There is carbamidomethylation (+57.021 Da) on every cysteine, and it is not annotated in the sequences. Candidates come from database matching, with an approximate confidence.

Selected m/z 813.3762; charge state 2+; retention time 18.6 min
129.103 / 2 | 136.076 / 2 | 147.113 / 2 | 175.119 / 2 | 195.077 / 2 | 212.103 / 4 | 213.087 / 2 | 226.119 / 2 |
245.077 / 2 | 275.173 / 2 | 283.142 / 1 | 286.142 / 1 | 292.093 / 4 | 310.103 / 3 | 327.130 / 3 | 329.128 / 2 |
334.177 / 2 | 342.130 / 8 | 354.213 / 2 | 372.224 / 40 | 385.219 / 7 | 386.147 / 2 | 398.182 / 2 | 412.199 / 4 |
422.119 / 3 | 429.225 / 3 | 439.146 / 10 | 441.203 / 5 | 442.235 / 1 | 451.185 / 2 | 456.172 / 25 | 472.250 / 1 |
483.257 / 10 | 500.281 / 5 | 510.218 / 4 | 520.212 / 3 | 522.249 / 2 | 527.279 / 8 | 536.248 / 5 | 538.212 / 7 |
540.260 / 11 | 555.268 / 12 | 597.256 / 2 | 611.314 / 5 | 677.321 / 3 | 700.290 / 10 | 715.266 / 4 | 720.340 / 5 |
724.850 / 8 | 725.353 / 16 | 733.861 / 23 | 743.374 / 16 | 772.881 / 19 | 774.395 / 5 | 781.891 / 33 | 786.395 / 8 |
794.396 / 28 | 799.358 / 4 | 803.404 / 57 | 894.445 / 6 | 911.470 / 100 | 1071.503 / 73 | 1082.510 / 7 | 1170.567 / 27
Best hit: NPDEVCPAGWQPGAK
How sure: 99%
Next best: none close
Mods: only the fixed ones
Formula: C70H104N20O23S
Calculated monoisotopic mass: 1624.7304 Da
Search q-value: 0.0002
Protein: thioredoxin-dependent peroxiredoxin (PPAR00522_LOCUS1529, A0A7S0UQA0)
Protein positions: 213-227
Order not shown by the fragments: N1-P2, P7-A8, G9-W10, G13-A14
Peak identities:
mz,ion
129.103,y1-H2O
147.113,y1
195.077,b2-NH3
212.103,b2
213.087,int(PD)
226.119,int(QP)
245.077,int(DE)
275.173,y3
283.142,int(QPG)
310.103,b3-NH3
327.130,b3
329.128,int(CPA)
342.130,int(PDE)
354.213,y4-H2O
372.224,y4
386.147,int(CPAG)
412.199,int(WQP)
439.146,b4-NH3
456.172,b4
483.257,y5-NH3
500.281,y5
536.248,y10²⁺
538.212,b5-NH3
540.260,int(PAGWQ)
715.266,b6
743.374,y7
894.445,y9-NH3
911.470,y9
1071.503,y10
1170.567,y11

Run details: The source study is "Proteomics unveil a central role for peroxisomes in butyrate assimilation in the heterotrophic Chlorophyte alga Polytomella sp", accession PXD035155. The sample under study is from Polytomella sp. SAG 198.80. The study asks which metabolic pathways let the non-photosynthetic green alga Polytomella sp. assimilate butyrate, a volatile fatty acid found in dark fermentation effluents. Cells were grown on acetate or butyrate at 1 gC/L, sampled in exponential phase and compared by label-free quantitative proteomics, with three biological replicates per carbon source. Experimental condition: strain: SAG 198.80; material: cells; medium: HBP medium with butyrate (1 gC/L); time: exponential growth phase. Protease: trypsin. The data come from Q Exactive HF.